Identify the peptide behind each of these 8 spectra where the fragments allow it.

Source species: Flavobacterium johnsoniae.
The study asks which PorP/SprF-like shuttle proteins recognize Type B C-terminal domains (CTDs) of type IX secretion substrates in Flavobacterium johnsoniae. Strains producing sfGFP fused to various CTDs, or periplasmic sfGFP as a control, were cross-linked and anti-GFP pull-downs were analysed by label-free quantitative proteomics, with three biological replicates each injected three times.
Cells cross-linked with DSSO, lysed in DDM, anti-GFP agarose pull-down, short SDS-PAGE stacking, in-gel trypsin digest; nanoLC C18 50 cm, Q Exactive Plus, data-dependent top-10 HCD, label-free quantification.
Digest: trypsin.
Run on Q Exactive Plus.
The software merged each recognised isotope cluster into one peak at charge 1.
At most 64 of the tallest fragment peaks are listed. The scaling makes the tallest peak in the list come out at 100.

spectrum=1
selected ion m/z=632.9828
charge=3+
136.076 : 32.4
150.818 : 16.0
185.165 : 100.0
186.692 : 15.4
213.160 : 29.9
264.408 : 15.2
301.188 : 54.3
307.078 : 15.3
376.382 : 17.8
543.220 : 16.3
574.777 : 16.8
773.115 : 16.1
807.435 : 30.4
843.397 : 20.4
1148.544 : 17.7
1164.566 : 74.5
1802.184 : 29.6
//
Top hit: IVEDYLNNEFEDRLK
How sure: low
Observed mass: 1895.927 Da
Matched peaks:
- y6, 807.435
- y9 +NNE, 1164.566
- b2 +IV, 213.160
- a2, 185.165
- imm Y, 136.076

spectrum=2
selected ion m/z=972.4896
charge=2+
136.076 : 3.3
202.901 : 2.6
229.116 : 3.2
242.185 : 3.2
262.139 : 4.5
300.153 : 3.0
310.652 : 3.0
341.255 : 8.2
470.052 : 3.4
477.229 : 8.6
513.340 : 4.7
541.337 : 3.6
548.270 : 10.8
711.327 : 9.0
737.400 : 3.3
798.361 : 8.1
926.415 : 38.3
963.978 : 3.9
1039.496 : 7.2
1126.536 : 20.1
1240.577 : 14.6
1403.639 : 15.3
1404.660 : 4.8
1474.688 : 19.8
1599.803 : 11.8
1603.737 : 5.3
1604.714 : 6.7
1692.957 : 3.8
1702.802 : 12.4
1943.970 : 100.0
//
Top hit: KIVEAYNSIGASYANTDK
How sure: high
Modifications: none; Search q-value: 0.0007; Organism: Flavobacterium johnsoniae; Observed mass: 1942.965 Da; Residues the ladder does not order: K1-I2, G10-A11, N15-T16, D17-K18
Matched peaks:
- y2 +DK, 262.139
- y4 +NT, 477.229
- y5 +A, 548.270
- y6 +Y, 711.327
- y7 +S, 798.361
- y9 +GA, 926.415
- y10 +I, 1039.496
- y11 +S, 1126.536
- y12 +N, 1240.577
- y13 +Y, 1403.639
- y14 +A, 1474.688
- y15 +E, 1603.737
- y16 +V, 1702.802
- b2 +KI, 242.185
- b3 +V, 341.255
- b5 +EA, 541.337
- a5, 513.340
- precursor-NH3^2+, 963.978
- precursor, 1943.970
- int VE, 229.116
- int VEA, 300.153
- imm Y, 136.076

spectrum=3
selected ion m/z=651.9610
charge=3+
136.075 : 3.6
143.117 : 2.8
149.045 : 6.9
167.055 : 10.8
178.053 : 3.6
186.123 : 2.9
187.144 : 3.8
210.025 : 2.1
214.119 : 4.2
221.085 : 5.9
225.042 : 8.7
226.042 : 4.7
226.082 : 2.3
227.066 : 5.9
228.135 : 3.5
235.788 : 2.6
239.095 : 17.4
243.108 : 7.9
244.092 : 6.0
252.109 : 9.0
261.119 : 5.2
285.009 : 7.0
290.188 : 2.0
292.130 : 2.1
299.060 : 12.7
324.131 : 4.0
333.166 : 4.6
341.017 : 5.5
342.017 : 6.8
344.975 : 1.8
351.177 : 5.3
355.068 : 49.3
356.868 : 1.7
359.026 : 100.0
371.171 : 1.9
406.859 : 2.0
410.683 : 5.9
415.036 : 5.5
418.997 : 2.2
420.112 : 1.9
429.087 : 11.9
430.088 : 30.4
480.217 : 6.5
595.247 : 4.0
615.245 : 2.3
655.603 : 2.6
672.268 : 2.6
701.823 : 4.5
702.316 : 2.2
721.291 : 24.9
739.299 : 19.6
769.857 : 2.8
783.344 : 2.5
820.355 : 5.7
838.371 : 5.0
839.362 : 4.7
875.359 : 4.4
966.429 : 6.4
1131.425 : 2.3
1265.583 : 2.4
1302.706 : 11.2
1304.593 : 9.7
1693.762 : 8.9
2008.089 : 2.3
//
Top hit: GHEMHFLNIKEC[+58.0055]YM[+15.9949]K
How sure: fairly high
Observed mass: 1952.861 Da
Matched peaks:
- y6, 875.359
- b3 +GHE, 324.131
- b6 +MHF, 739.299
- b8 +LN, 966.429
- b6-H2O, 721.291
- imm Y, 136.075

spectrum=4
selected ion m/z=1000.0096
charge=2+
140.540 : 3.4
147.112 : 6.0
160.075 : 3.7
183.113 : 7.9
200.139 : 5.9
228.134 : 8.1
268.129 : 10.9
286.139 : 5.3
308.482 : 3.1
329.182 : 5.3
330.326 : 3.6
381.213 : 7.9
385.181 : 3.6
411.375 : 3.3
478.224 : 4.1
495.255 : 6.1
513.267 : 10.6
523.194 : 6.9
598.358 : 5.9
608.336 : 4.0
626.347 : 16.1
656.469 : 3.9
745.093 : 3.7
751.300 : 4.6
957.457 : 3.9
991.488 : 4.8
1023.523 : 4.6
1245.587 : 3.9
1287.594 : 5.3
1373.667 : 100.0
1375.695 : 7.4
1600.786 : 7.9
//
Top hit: SPTINIPSDWNSQVAELK
How sure: fairly high
Modifications: none; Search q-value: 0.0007; Organism: Flavobacterium johnsoniae; Observed mass: 1998.005 Da; Residues the ladder does not order: S1-T3, P7-L17
Matched peaks:
- y1 +K, 147.112
- y12, 1373.667
- y14 +NI, 1600.786
- b3 +SPT, 286.139
- b5 +IN, 513.267
- b6 +I, 626.347
- b3-H2O, 268.129
- b4-H2O, 381.213
- b5-H2O, 495.255
- b6-H2O, 608.336
- a6, 598.358
- precursor-NH3^2+, 991.488
- int IN-CO, 200.139
- int IN, 228.134
- int TIN, 329.182

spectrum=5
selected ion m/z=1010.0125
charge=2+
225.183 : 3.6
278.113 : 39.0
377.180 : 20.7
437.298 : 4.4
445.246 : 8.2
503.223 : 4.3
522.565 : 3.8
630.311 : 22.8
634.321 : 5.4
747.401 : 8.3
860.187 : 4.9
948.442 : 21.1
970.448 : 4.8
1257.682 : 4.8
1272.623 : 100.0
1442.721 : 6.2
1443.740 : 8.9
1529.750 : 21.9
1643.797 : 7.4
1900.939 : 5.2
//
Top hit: YNVISGLPNIGFNPDDGVK
How sure: fairly high
Modifications: none; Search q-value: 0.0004; Observed mass: 2018.010 Da; Residues the ladder does not order: Y1-N2, P8-I10, G11-N13, P14-K19
Matched peaks:
- y6, 630.311
- y9 +GFN, 948.442
- y12 +PNI, 1272.623
- y14 +GL, 1442.721
- y15 +S, 1529.750
- b2 +YN, 278.113
- b3 +V, 377.180
- b6 +ISG, 634.321
- b7 +L, 747.401

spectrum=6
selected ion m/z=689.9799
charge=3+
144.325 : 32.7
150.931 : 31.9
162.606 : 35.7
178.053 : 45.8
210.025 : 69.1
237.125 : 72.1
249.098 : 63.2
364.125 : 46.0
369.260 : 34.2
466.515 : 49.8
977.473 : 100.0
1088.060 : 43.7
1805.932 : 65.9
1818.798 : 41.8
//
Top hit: (-17.03)-QHDFFKSAM(+15.99)PEGYVQER
How sure: low
Observed mass: 2066.918 Da
Matched peaks:
- y8, 977.473
- b2 +(-17.03)-QH, 249.098
- b3 +D, 364.125

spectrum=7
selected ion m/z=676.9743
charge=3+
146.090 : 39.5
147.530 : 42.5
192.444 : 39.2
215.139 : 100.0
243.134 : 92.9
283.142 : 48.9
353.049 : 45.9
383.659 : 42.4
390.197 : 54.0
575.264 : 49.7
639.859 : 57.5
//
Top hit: TLYTSQGELDYDFDFSK
How sure: low
Observed mass: 2027.901 Da
Matched peaks:
- y9^2+, 575.264
- b2 +TL, 215.139

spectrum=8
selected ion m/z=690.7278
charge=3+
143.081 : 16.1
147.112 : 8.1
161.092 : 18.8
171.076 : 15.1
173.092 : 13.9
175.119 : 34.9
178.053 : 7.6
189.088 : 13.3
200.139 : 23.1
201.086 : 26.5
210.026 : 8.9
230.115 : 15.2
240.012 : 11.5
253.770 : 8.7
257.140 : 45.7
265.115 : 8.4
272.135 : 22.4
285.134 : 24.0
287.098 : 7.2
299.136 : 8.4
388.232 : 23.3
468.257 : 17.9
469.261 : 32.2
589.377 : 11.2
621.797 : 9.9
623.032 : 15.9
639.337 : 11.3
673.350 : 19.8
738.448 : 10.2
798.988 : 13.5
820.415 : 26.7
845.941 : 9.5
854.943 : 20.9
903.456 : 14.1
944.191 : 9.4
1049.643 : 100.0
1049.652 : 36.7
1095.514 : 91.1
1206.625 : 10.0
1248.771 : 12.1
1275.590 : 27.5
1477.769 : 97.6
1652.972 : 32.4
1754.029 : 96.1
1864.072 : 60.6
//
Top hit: STQTGSFIAKPTILRPQPK
How sure: fairly high
Modifications: none; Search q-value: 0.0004; Organism: Flavobacterium johnsoniae; Observed mass: 2069.162 Da; Residues the ladder does not order: S1-T2, G5-I8, P11-I13, L14-P18
Matched peaks:
- y1 +K, 147.112
- y6, 738.448
- y9 +PTI, 1049.643
- y10^2+ +K, 589.377
- y11 +A, 1248.771
- y15, 1652.972
- y16 +T, 1754.029
- b2 +ST, 189.088
- y17-H2O, 1864.072
- b2-H2O, 171.076
- b3-H2O, 299.136
- a2, 161.092